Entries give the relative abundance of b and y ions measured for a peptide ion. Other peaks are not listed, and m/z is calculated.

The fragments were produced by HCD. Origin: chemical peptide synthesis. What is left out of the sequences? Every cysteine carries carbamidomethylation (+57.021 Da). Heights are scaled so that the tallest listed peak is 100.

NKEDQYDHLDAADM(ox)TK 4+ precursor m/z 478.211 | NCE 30
* 147.113(48) <y1>
* 243.145(4) <b2>
* 248.160(26) <y2>
* 291.134(14) <y5^2>
* 372.188(6) <b3>
* 395.196(26) <y3>
* 487.215(20) <b4>
* 509.237(23) <y9^2>
* 510.223(100) <y4>
* 566.751(30) <y10^2>
* 581.260(29) <y5>
* 615.273(14) <b5>
* 629.770(40) <b10^2>
* 648.282(34) <y11^2>
* 652.297(22) <y6>
* 665.289(16) <b11^2>
* 767.324(22) <y7>
* 880.408(14) <y8>

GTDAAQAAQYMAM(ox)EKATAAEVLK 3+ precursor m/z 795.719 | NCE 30
* 147.113(65) <y1>
* 159.076(24) <b2>
* 260.197(62) <y2>
* 274.103(75) <b3>
* 345.140(61) <b4>
* 359.265(21) <y3>
* 416.178(44) <b5>
* 559.345(15) <y5>
* 603.824(19) <y11^2>
* 802.467(25) <y8>
* 850.423(41) <y15^2>
* 885.942(83) <y16^2>
* 921.460(100) <y17^2>
* 985.490(20) <y18^2>
* 1021.008(21) <y19^2>

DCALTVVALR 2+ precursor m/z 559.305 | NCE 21
* 175.119(10) <y1>
* 276.065(48) <b2>
* 288.203(9) <y2>
* 347.102(67) <b3>
* 359.240(17) <y3>
* 458.309(31) <y4>
* 460.186(31) <b4>
* 501.792(7) <y9^2>
* 557.377(31) <y5>
* 561.234(13) <b5>
* 658.425(100) <y6>
* 660.302(5) <b6>
* 759.371(6) <b7>
* 771.509(50) <y7>
* 830.408(4) <b8>
* 842.546(67) <y8>

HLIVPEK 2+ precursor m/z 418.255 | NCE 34
* 147.113(75) <y1>
* 251.150(64) <b2>
* 276.155(12) <y2>
* 364.234(34) <b3>
* 373.208(100) <y3>
* 463.303(61) <b4>
* 472.277(9) <y4>
* 585.361(9) <y5>
* 698.445(9) <y6>

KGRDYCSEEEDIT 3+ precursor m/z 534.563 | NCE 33
* 120.066(55) <y1>
* 186.124(1) <b2>
* 233.150(1) <y2>
* 390.677(2) <b6^2>
* 434.193(4) <b7^2>
* 457.252(5) <b4>
* 498.714(12) <b8^2>
* 563.235(23) <b9^2>
* 620.315(3) <b5>
* 627.756(18) <b10^2>
* 685.270(100) <b11^2>
* 741.812(4) <b12^2>
* 780.346(2) <b6>
* 867.378(2) <b7>
* 996.420(5) <b8>
* 1125.463(1) <b9>
* 1369.532(4) <b11>

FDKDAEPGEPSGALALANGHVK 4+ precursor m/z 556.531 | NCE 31
* 147.113(16) <y1>
* 246.181(7) <y2>
* 263.103(7) <b2>
* 313.174(3) <y6^2>
* 353.656(9) <b6^2>
* 369.716(9) <y7^2>
* 391.198(4) <b3>
* 402.182(7) <b7^2>
* 405.235(6) <y8^2>
* 412.235(30) <y13^3>
* 430.693(7) <b8^2>
* 440.262(8) <y4>
* 461.777(4) <y9^2>
* 495.214(6) <b9^2>
* 506.225(7) <b4>
* 506.607(17) <y16^3>
* 525.806(7) <y11^2>
* 554.305(29) <y5>
* 569.322(10) <y12^2>
* 577.262(12) <b5>
* 617.849(100) <y13^2>
* 625.342(60) <y6>
* 654.341(3) <y20^3>
* 682.370(5) <y14^2>
* 706.304(51) <b6>
* 710.881(4) <y15^2>
* 738.426(37) <y7>
* 759.407(21) <y16^2>
* 809.463(34) <y8>
* 860.378(15) <b8>
* 922.547(13) <y9>
* 989.421(14) <b9>
* 993.584(3) <y10>
* 1050.605(6) <y11>
* 1137.637(6) <y12>
* 1234.690(2) <y13>

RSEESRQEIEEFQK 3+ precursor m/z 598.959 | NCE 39
* 147.113(15) <y1>
* 244.140(1) <b2>
* 275.171(2) <y2>
* 373.183(16) <b3>
* 422.240(2) <y3>
* 437.212(4) <b7^2>
* 501.734(50) <b8^2>
* 502.226(30) <b4>
* 558.276(17) <b9^2>
* 589.258(4) <b5>
* 622.797(62) <b10^2>
* 687.318(100) <b11^2>
* 745.359(2) <b6>
* 760.852(14) <b12^2>
* 824.882(3) <b13^2>

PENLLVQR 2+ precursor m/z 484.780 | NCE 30
* 175.119(12) <y1>
* 227.103(37) <b2>
* 303.178(11) <y2>
* 341.146(29) <b3>
* 402.246(23) <y3>
* 454.230(11) <b4>
* 515.330(40) <y4>
* 567.314(3) <b5>
* 628.414(24) <y5>
* 742.457(100) <y6>
* 871.500(64) <y7>

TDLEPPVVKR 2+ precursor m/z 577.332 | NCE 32
* 175.119(6) <y1>
* 217.082(18) <b2>
* 299.705(5) <y5^2>
* 303.214(1) <y2>
* 330.166(17) <b3>
* 348.232(43) <y6^2>
* 402.282(2) <y3>
* 412.753(1) <y7^2>
* 459.209(5) <b4>
* 469.295(1) <y8^2>
* 501.351(1) <y4>
* 526.809(1) <y9^2>
* 556.261(1) <b5>
* 598.404(15) <y5>
* 695.456(100) <y6>
* 824.499(14) <y7>
* 1052.610(1) <y9>